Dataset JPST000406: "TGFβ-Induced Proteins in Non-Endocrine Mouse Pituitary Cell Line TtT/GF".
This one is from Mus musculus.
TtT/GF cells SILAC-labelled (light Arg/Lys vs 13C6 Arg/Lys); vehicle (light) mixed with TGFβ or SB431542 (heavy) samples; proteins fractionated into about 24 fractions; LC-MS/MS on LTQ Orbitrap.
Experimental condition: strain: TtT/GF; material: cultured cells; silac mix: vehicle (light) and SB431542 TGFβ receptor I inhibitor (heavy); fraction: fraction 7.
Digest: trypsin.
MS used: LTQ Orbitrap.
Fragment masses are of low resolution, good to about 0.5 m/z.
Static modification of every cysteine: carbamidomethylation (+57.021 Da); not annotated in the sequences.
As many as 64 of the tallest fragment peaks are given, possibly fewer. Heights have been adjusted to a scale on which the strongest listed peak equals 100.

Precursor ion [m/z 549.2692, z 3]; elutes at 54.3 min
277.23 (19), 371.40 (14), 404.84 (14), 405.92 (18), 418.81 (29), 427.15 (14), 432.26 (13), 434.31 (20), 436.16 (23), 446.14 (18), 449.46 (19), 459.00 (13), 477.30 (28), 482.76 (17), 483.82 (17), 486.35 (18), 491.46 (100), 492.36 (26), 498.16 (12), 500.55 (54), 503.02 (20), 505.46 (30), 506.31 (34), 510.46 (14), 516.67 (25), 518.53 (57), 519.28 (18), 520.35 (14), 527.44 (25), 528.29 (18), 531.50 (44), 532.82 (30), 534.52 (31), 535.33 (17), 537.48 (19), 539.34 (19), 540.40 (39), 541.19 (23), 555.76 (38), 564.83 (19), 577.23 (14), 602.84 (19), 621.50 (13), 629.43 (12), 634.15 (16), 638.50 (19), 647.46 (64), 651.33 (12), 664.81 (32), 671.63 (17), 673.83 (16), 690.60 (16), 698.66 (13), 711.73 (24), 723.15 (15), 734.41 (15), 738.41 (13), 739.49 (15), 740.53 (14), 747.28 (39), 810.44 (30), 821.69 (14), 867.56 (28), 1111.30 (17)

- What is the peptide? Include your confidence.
  AHQVVEDGYEFFAK(+6)
Confidence: near certain

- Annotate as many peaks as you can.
    491.46 b9-18(2+) or y8(2+)
  647.46 y5
  518.53 y4
  500.55 b9(2+)
  747.28 b13(2+)
  810.44 y6
  418.81 b8(2+)
  867.56 y7
  436.16 b4
  434.31 y7(2+)
  638.50 b11(2+)
  564.83 b10(2+)
  405.92 y6(2+)
  371.40 y3
  629.43 y5-18 or b11-18(2+)

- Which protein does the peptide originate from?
  Serine/threonine-protein phosphatase PP1-alpha catalytic subunit (Ppp1ca, P62137), residues 247 to 260 (not unique: other genes encoding it, 2).

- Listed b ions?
  b4, b8, b9, b10, b11 and b13.

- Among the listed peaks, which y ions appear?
  y3, y4, y5, y6 and y7.